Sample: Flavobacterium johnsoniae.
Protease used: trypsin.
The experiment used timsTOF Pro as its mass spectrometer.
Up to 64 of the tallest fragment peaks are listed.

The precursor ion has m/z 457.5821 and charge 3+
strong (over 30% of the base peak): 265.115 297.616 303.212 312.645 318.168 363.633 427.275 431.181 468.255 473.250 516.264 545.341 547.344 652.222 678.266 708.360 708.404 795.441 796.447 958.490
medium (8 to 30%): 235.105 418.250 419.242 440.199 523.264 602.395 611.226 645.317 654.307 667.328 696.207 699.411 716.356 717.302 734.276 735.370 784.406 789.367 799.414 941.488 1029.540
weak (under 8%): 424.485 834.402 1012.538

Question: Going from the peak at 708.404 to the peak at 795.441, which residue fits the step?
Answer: Difference 87.037, in line with serine (S) (residue mass 87.032).

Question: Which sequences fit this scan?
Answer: {"LDLAYSYLERK": "99%"}

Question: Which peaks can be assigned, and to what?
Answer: 303.212 -> y2 | 545.341 -> y4 | 645.317 -> b6-H2O | 708.404 -> y5 | 795.441 -> y6 | 941.488 -> y7-NH3 | 958.490 -> y7 | 1029.540 -> y8

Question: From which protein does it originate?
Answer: Transporter (BKM63_00750, A0A1J7BYR7), residues 460 to 470 (shared; other genes: 1).

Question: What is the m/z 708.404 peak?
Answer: The ion at m/z 708.404 is y5, corresponding to the last 5 residues (YLERK), charge 1+.

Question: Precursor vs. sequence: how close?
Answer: The error is +0.2 ppm, given a calculated m/z of 457.5820.